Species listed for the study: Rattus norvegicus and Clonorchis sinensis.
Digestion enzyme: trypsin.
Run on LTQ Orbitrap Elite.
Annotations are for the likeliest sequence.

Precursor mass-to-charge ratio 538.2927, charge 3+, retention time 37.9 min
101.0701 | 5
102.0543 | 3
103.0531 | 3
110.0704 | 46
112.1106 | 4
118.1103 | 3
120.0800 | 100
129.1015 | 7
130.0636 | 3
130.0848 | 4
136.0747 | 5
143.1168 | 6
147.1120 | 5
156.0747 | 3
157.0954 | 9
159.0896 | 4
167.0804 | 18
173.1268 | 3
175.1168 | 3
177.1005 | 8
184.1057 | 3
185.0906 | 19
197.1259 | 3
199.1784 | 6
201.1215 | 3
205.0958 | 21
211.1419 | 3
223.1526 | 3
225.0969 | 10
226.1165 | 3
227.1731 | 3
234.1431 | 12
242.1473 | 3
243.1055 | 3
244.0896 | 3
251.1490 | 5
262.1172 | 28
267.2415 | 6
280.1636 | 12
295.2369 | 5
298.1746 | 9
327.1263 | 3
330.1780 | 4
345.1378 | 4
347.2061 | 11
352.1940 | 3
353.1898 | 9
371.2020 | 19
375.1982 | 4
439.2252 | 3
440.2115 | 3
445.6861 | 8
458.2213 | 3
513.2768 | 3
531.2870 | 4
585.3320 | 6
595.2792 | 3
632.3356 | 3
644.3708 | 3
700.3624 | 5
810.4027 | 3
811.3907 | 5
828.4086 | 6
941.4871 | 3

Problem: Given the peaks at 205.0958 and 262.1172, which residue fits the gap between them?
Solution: The step is 57.0214; glycine (G) has residue mass 57.0215 and matches it.

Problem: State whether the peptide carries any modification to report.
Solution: None.

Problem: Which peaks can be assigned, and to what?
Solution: 101.0701 [Q immonium], 110.0704 [H immonium], 120.0800 [F immonium], 129.1015 [y1-H2O], 130.0848 [y1-NH3], 147.1120 [y1], 157.0954 [int(PS-CO)], 167.0804 [int(PS-H2O)], 173.1268 [int(SL-CO)], 177.1005 [a2], 185.0906 [int(PS)], 199.1784 [int(LI-CO)], 201.1215 [int(SL)], 205.0958 [b2], 211.1419 [int(LP)], 223.1526 [int(LH-CO)], 225.0969 [int(HS)], 227.1731 [int(LI)], 234.1431 [y2], 242.1473 [int(IQ)], 244.0896 [int(QD)], 251.1490 [int(LH)], 262.1172 [b3], 280.1636 [int(LPS-H2O)], 298.1746 [int(LPS)], 327.1263 [int(QDT-H2O)], 345.1378 [int(QDT)], 347.2061 [a4], 352.1940 [int(TLH)], 353.1898 [y3-H2O], 371.2020 [y3], 375.1982 [b4], 439.2252 [int(TLHS)], 458.2213 [int(IQDT)], 585.3320 [y5], 700.3624 [y6], 810.4027 [y7-H2O], 811.3907 [y7-NH3], 828.4086 [y7]

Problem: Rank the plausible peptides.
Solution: FGGLPSLIQDTLHSK, secure, 99%

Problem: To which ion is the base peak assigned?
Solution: m/z 120.0800 corresponds to F immonium, i.e. the immonium ion of phenylalanine.

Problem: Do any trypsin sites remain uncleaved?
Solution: The peptide contains none.